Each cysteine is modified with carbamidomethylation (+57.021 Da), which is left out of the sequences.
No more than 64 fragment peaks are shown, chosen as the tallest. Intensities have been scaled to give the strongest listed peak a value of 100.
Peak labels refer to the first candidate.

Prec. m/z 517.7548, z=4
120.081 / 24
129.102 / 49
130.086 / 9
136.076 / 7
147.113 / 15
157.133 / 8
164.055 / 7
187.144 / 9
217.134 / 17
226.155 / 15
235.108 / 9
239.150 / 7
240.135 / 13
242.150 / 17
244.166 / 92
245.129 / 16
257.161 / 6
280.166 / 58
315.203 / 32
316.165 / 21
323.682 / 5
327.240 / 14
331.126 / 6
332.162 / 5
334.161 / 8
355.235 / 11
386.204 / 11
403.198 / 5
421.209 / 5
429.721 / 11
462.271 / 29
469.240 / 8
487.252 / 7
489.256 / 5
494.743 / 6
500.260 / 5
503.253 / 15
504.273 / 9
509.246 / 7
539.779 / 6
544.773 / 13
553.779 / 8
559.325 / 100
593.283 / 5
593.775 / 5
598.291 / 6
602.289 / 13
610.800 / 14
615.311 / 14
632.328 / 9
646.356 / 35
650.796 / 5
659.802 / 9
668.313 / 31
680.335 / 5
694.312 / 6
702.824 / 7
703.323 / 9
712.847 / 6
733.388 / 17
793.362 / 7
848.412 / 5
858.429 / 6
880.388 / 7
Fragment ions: 147.113 y1; 244.166 y2; 315.203 y3; 462.271 y4; 559.325 y5; 280.166 y5++; 646.356 y6; 323.682 y6++; 733.388 y7; 848.412 y8; 257.161 b2; 386.204 b3; 487.252 b4; 615.311 b5; 858.429 b7; 429.721 b7++; 503.253 b8++; 553.779 b9++; 610.800 b10++; 668.313 b11++; 129.102 y1-H2O; 130.086 y1-NH3; 226.155 y2-H2O; 239.150 b2-H2O; 240.135 b2-NH3; 120.081 b2-H2O++; 469.240 b4-H2O; 421.209 b7-NH3++; 494.743 b8-NH3++; 544.773 b9-H2O++; 602.289 b10-NH3++; 659.802 b11-NH3++; 702.824 b12-H2O++; 703.323 b12-NH3++; 217.134 int PF-CO; 245.129 int PF; 316.165 int PFA; 331.126 int TND; 332.162 int SPF; 403.198 int SPFA
Plausible peptides:
- KQETQKDFTNDSSPFAPK, 0.99
Chemical formula: C90H138N24O32; Bond coverage: 15 of 17; Protein match: K(+) efflux antiporter 2 (KIW84_033671, A0A9D4XWH9); Position in protein: 457-474; Observed mass: 2066.990 Da

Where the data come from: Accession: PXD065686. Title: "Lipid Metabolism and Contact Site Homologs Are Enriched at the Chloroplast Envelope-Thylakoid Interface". This one is from Lathyrus oleraceus. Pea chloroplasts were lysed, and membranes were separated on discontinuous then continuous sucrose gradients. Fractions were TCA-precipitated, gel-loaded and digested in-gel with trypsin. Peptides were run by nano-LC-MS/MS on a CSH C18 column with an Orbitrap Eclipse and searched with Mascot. Sample details: material: chloroplast membrane fraction; extract: sucrose gradient membrane fraction, in-gel tryptic digest. The protease used was trypsin. Mass spectrometer: Orbitrap Eclipse.